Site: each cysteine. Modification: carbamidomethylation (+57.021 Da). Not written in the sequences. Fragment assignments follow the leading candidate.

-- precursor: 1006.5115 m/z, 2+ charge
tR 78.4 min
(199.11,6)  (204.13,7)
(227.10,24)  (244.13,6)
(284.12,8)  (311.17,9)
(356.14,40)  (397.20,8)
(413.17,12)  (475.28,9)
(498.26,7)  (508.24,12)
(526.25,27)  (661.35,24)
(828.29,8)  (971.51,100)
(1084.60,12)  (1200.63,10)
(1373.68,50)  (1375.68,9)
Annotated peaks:
internal PE-CO	199.11
y2	204.13
internal PE	227.10
internal GPE	284.12
internal PNV	311.17
internal PEE	356.14
b4	397.20
internal GPEE	413.17
y5	475.28
a5	498.26
b5-H2O	508.24
b5	526.25
y7	661.35
y10	971.51
y11	1084.60
y14	1373.68
Candidate: LGPEEISSDIPNVGESALGK
Confidence in the match: 90%
Modifications: none | Formula: C86H142N22O33 | Precursor error: -1.3 ppm | Share of listed intensity explained: 91% | Bonds covered: 8 of 19 | Observed mass: 2011.008 Da | Order not shown by the fragments: L1-E4, S7-D9, P11-V13, G14-E15, S16-L18, G19-K20

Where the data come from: The digesting enzyme was trypsin. The instrument used was Q Exactive.